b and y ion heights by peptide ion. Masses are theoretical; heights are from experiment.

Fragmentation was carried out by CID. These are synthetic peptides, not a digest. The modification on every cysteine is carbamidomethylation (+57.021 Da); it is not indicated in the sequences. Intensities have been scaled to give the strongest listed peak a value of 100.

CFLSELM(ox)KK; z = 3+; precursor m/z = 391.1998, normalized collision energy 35
(138.108;1) y2++
(147.113;17) y1+
(211.625;2) y3++
(268.167;22) y4++
(275.208;2) y2+
(308.106;12) b2+
(332.689;4) y5++
(376.205;71) y6++
(421.190;8) b3+
(422.243;11) y3+
(432.747;100) y7++
(506.281;52) y8++
(508.222;4) b4+
(513.243;9) b8++
(535.327;9) y4+
(637.265;5) b5+
(664.370;4) y5+
(750.349;1) b6+
(751.402;4) y6+
(897.384;1) b7+

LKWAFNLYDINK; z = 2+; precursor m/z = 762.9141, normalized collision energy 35
(242.186;9) b2+
(261.156;6) y2+
(374.240;13) y3+
(383.211;1) y6++
(428.266;15) b3+
(437.253;1) b7++
(440.232;1) y7++
(489.267;15) y4+
(499.303;12) b4+
(549.285;1) y9++
(576.298;1) b9++
(642.325;3) y10++
(646.371;10) b5+
(652.330;20) y5+
(689.861;1) b11++
(706.372;25) y11++
(765.414;1) y6+
(873.498;10) b7+
(879.457;27) y7+
(1026.526;44) y8+
(1036.562;10) b8+
(1097.563;43) y9+
(1151.588;20) b9+
(1264.672;13) b10+
(1283.642;100) y10+
(1378.715;5) b11+
(1411.737;1) y11+

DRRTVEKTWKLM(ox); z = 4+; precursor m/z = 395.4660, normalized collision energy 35
(143.417;1) b3+++
(166.053;3) y1+
(177.100;1) b4+++
(204.120;1) y3++
(210.122;1) b5+++
(253.137;1) b6+++
(265.146;1) b4++
(272.135;1) b2+
(279.137;4) y2+
(297.159;2) y4++
(317.837;5) y7+++
(329.517;10) b8+++
(347.683;12) y5++
(350.860;10) y8+++
(384.542;11) y9+++
(407.232;9) y3+
(411.731;1) y6++
(428.236;5) b3+
(434.242;19) b10+++
(436.576;2) y10+++
(443.249;100) b7++
(471.937;7) b11+++
(476.252;2) y7++
(488.610;1) y11+++
(493.773;1) b8++
(525.786;1) y8++
(529.284;3) b4+
(576.310;2) y9++
(586.812;1) b9++
(593.312;15) y4+
(628.353;1) b5+
(650.860;1) b10++
(654.361;1) y10++
(694.359;2) y5+
(707.402;1) b11++
(732.411;1) y11++
(757.395;1) b6+
(822.454;1) y6+
(885.490;1) b7+
(951.497;1) y7+
(986.538;1) b8+

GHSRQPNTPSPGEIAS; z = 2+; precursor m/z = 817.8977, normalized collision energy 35
(282.120;2) b3+
(419.214;1) y4+
(438.221;10) b4+
(439.715;3) b8++
(476.235;1) y5+
(488.241;1) b9++
(566.279;24) b5+
(573.288;28) y6+
(580.284;2) b11++
(608.794;2) b12++
(660.320;5) y7+
(663.332;4) b6+
(673.316;31) b13++
(677.341;2) y13++
(720.857;23) y14++
(729.858;64) b14++
(757.373;45) y8+
(765.376;100) b15++
(777.375;17) b7+
(789.387;6) y15++
(858.420;9) y9+
(878.423;31) b8+
(972.463;1) y10+
(975.476;2) b9+
(1062.508;22) b10+
(1069.516;22) y11+
(1159.560;1) b11+
(1197.575;5) y12+
(1216.582;1) b12+
(1353.676;7) y13+
(1440.708;17) y14+

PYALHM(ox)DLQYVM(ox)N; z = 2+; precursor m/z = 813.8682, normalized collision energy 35
(261.123;3) b2+
(280.096;22) y2+
(332.160;5) b3+
(365.173;1) b6++
(379.165;13) y3+
(422.687;1) b7++
(445.245;3) b4+
(479.229;1) b8++
(542.228;21) y4+
(543.258;29) b9++
(582.303;11) b5+
(624.790;66) b10++
(648.292;1) y10++
(670.286;12) y5+
(674.324;51) b11++
(683.810;3) y11++
(729.339;8) b6+
(747.841;64) b12++
(765.342;2) y12++
(783.371;11) y6+
(844.366;14) b7+
(898.398;1) y7+
(957.450;41) b8+
(1045.433;4) y8+
(1085.508;100) b9+
(1182.492;5) y9+
(1248.572;62) b10+
(1295.576;2) y10+
(1347.640;83) b11+
(1366.613;4) y11+
(1494.676;1) b12+
(1529.676;1) y12+

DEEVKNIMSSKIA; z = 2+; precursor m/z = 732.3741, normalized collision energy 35
(203.139;1) y2+
(245.077;8) b2+
(331.234;3) y3+
(358.167;1) b6++
(374.119;19) b3+
(375.215;2) y7++
(414.709;1) b7++
(418.266;3) y4+
(432.236;1) y8++
(473.188;10) b4+
(480.229;1) b8++
(496.284;2) y9++
(505.298;8) y5+
(523.745;1) b9++
(545.818;8) y10++
(567.261;1) b10++
(601.283;7) b5+
(610.339;8) y11++
(631.308;5) b11++
(636.339;9) y6+
(674.861;27) y12++
(687.850;100) b12++
(715.326;10) b6+
(749.423;2) y7+
(828.410;13) b7+
(863.466;12) y8+
(959.450;20) b8+
(991.560;12) y9+
(1046.482;10) b9+
(1090.629;5) y10+
(1133.514;15) b10+
(1219.672;1) y11+
(1261.609;17) b11+
(1374.693;1) b12+

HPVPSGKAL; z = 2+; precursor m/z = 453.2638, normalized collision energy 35
(132.102;2) y1+
(203.139;26) y2+
(216.124;1) b4++
(235.119;57) b2+
(238.147;1) y5++
(286.674;11) y6++
(288.150;1) b6++
(331.234;3) y3+
(334.187;21) b3+
(336.208;1) y7++
(352.198;12) b7++
(384.734;64) y8++
(387.716;100) b8++
(431.240;4) b4+
(475.287;1) y5+
(518.272;6) b5+
(572.340;77) y6+
(575.294;20) b6+
(671.409;41) y7+
(703.389;36) b7+
(768.461;45) y8+
(774.426;2) b8+

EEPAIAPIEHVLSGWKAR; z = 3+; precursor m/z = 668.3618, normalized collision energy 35
(246.156;1) y2+
(259.092;3) b2+
(309.180;1) y5++
(352.696;1) y6++
(356.145;1) b3+
(374.251;1) y3+
(409.238;16) y7++
(427.182;1) b4+
(458.772;1) y8++
(527.301;1) y9++
(540.266;4) b5+
(544.275;1) b10++
(560.330;1) y4+
(591.823;1) y10++
(611.304;2) b6+
(617.352;1) y5+
(648.365;1) y11++
(650.351;24) b12++
(693.867;1) b13++
(696.891;45) y12++
(704.384;1) y6+
(708.356;1) b7+
(722.378;1) b14++
(732.410;100) y13++
(788.952;15) y14++
(815.417;2) b15++
(817.468;1) y7+
(824.470;9) y15++
(872.996;47) y16++
(879.465;1) b16++
(914.983;1) b17++
(916.536;1) y8+
(950.483;1) b9+
(1053.595;1) y9+
(1392.775;1) y12+